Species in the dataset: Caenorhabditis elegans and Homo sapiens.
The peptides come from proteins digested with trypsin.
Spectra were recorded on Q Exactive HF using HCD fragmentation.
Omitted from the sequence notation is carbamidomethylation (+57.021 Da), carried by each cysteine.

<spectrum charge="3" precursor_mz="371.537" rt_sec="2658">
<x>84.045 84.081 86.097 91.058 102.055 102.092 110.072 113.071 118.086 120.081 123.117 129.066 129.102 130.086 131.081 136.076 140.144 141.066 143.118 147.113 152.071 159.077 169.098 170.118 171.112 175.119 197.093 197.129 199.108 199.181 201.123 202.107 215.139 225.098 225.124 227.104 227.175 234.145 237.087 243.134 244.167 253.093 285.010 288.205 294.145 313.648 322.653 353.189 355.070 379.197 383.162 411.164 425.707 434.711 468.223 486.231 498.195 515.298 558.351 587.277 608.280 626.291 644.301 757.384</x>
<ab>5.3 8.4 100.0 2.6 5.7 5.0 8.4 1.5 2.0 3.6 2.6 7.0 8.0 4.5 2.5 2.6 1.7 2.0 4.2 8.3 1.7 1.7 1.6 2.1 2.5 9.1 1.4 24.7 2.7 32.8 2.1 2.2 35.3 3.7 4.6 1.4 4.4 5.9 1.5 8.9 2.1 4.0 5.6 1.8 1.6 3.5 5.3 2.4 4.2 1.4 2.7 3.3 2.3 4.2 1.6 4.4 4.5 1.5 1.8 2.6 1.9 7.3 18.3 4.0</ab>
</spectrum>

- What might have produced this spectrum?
  LIEIGTDHSK [secure, 99%]

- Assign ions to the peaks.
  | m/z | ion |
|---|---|
| 86.097 | immonium L/I |
| 215.139 | internal IE-CO |
| 199.181 | a2 |
| 644.301 | y6 |
| 243.134 | internal IE |
| 84.081 | immonium K-NH3 |
| 110.072 | immonium H |
| 147.113 | y1 |
| 129.102 | y1-H2O |
| 626.291 | y6-H2O |
| 234.145 | y2 |
| 102.055 | immonium E |
| 84.045 | immonium E-H2O |
| 322.653 | y6^2 |
| 225.124 | internal IE-H2O |
| 130.086 | y1-NH3 |
| 486.231 | y4 |
| 227.175 | b2 |
| 143.118 | internal IG-CO |
| 434.711 | y8-H2O^2 |
| 757.384 | y7 |
| 253.093 | internal DH |
| 225.098 | internal HS |
| 313.648 | y6-H2O^2 |
| 411.164 | internal GTDH |
| 587.277 | y5 |
| 171.112 | internal IG |
| 131.081 | internal GT-CO |
| 353.189 | y3-H2O |
| 141.066 | internal GT-H2O |
| 159.077 | internal GT |
| 468.223 | y4-H2O |
| 294.145 | y5^2 |
| 379.197 | y7^2 |

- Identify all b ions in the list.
  b2.

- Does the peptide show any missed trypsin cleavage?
  There are none.

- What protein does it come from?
  Carboxylesterase type B domain-containing protein (cest-25, Q9BL43, Caenorhabditis elegans), residues 377 to 386.

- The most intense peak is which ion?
  Ion immonium L/I is the peak at m/z 86.097: the immonium ion of leucine or isoleucine.